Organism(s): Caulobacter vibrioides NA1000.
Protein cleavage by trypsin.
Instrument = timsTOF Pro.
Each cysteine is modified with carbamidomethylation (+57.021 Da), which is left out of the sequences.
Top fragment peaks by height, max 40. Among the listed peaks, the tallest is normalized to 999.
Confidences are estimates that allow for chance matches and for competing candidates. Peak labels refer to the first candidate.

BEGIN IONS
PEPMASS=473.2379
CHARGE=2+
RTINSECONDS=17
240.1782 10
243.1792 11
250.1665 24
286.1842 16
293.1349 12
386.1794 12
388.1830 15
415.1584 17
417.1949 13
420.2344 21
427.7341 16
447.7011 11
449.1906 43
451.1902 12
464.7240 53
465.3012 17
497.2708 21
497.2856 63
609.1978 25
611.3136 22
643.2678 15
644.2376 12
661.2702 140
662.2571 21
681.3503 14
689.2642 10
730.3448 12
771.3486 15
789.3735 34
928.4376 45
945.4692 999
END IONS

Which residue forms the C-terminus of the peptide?
Arginine (R).

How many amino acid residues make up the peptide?
The peptide has 7 residues.

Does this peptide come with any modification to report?
No, nothing to report.

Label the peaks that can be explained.
m/z 449.1906: y3+
m/z 661.2702: y5+
m/z 497.2856: b4+
m/z 771.3486: b6+
m/z 386.1794: b6++
m/z 643.2678: y5-H2O+
m/z 644.2376: y5-NH3+
m/z 464.7240: p-NH3++
m/z 945.4692: p+

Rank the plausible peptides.
KRPDNCR
How sure: 0.90

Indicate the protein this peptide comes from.
Lipoprotein (CCNA_02597, A0A0H3C9H7), residues 87 to 93.

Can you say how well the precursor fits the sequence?
+0.2 ppm, based on a calculated m/z of 473.2378.

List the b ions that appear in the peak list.
b4 and b6.